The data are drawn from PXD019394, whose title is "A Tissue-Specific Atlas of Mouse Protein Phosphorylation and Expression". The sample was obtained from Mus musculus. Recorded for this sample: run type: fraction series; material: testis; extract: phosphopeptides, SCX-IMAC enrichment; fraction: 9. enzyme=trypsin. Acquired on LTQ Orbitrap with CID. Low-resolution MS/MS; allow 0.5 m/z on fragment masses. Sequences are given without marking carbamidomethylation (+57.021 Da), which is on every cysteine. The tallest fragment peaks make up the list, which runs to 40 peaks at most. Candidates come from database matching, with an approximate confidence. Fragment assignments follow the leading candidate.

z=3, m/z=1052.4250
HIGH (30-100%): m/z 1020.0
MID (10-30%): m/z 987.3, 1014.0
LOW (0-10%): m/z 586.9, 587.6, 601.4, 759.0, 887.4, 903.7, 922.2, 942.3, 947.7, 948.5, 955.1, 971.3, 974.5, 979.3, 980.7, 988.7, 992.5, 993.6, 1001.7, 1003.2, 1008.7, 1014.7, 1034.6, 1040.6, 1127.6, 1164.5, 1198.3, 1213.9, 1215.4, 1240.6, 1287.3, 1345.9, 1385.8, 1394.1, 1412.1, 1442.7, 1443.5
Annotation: 601.4 is y5 | 586.9 is y10++ | 759.0 is y13++ +TQD | 1240.6 is y20++ | 1215.4 is b10 | 992.5 is b16++ | 922.2 is y16-H3PO4++ | 1127.6 is y19-H3PO4++ | 1198.3 is b10-NH3 | 987.3 is b17-H3PO4++ | 1164.5 is b20-H3PO4++ | 1020.0 is precursor-H3PO4+++
Peptide candidates:
1. TDDSQEKT(ph)DDS(ph)QETQDSQKVELSEPR - 0.55
2. TDDS(ph)QEKTDDS(ph)QETQDSQKVELSEPR - 0.20
3. T(ph)DDSQEKTDDS(ph)QETQDSQKVELSEPR - 0.10
The fragments leave the site open.
Species: Mus musculus